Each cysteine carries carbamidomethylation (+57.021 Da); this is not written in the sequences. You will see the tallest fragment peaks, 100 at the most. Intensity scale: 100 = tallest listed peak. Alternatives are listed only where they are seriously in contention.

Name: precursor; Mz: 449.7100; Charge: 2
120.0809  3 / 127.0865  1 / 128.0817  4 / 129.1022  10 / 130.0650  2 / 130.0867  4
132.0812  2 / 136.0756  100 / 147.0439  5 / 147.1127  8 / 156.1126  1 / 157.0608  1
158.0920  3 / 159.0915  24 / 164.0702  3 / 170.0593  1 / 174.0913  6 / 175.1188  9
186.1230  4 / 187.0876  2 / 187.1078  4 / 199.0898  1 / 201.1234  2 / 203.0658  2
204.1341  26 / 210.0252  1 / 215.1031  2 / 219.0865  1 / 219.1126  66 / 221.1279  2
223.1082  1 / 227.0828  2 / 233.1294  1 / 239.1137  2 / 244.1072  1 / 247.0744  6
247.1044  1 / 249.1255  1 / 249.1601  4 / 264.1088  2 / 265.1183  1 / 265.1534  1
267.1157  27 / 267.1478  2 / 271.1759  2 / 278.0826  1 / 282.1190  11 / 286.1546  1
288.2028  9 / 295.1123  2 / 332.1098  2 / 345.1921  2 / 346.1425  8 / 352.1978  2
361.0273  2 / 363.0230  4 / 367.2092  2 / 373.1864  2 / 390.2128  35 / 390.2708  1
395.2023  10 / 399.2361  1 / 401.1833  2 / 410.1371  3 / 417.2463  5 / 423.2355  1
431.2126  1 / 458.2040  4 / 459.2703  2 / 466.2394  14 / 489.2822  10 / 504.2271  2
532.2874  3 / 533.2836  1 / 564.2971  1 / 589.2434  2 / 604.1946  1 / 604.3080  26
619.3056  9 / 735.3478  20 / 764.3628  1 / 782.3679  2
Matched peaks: y1-H2O at 129.1022; y1-NH3 at 130.0867; imm(Y) at 136.0756; y1 at 147.1127; imm(W) at 159.0915; y2-H2O at 186.1230; y2-NH3 at 187.1078; y2 at 204.1341; internal DV at 215.1031; internal WG at 244.1072; internal MD at 247.0744; a2 at 267.1157; internal VW at 286.1546; b2 at 295.1123; internal MDV at 346.1425; y3-NH3 at 373.1864; y3 at 390.2128; internal DVW at 401.1833; b3 at 410.1371; internal DVWG at 458.2040; y4 at 489.2822; y5 at 604.3080; y6 at 735.3478
Match: YMDVWGK
Chance of being right: 99%
Alternative assignments: none close
PTMs: none; Elemental formula: C42H59N9O11S; Backbone bonds with an ion: 6 of 6; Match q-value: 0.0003; Species: Homo sapiens; Neutral mass: 897.405 Da; Cleavage: one end was not made by the enzyme

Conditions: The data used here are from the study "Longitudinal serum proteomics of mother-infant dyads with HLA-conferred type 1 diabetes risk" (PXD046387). The sample derives from Homo sapiens. Recorded for this sample: material: cord blood serum; clinical group: HLA-conferred type 1 diabetes risk; time: birth. The enzyme used for digestion was trypsin. Mass spectrometer: Q Exactive HF. Fragmentation method: HCD.